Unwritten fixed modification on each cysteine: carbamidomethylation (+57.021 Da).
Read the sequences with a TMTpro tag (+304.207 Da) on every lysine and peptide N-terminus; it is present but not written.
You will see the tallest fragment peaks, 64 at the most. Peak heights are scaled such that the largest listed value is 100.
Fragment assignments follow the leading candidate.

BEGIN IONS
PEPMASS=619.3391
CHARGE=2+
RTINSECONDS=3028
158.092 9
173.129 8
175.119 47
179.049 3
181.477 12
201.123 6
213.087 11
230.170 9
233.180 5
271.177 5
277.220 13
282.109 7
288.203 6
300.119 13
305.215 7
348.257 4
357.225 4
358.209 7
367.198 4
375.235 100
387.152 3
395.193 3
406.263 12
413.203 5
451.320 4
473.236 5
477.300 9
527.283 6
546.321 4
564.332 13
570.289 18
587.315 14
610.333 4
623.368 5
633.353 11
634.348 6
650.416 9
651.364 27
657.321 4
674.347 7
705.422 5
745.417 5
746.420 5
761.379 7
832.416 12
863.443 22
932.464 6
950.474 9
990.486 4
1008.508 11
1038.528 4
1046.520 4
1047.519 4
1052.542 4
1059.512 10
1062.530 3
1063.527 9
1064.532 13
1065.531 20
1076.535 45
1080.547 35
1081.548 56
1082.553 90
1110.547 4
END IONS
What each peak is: y1+ = 175.12, y2+ = 288.20, y3+ = 375.24, y5+ = 587.32, y6+ = 674.35, y7+ = 761.38, y8+ = 832.42, b1+ = 406.26, b2+ = 477.30, b3+ = 564.33, b4+ = 651.36, b6+ = 863.44, b7+ = 950.47, y1-NH3+ = 158.09, y2-NH3+ = 271.18, y3-H2O+ = 357.23, y3-NH3+ = 358.21, y4-NH3+ = 473.24, y5-NH3+ = 570.29, y6-NH3+ = 657.32, b3-H2O+ = 546.32, b4-H2O+ = 633.35, b7-H2O+ = 932.46, a4+ = 623.37, prec-H2O++ = 610.33, internal SL-CO = 173.13, internal SL = 201.12, internal PD = 213.09, internal SPD-H2O = 282.11, internal SPD = 300.12, internal SSPD = 387.15, internal PDSL = 413.20, cleaved tag = 305.22
Peptide call: TASSPDSLR (high)
Modifications: only the fixed ones | Chemical formula: C45[13C]7H89N13[15N]2O19 | Theoretical neutral mass: 1236.6635 Da | Bond coverage: 7 of 8 | Order not shown by the fragments: P5-D6

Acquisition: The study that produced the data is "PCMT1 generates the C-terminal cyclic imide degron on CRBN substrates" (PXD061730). Species in the dataset: Homo sapiens and Mus musculus. The sample was digested using trypsin. Instrument: Orbitrap Eclipse (fragmentation by HCD).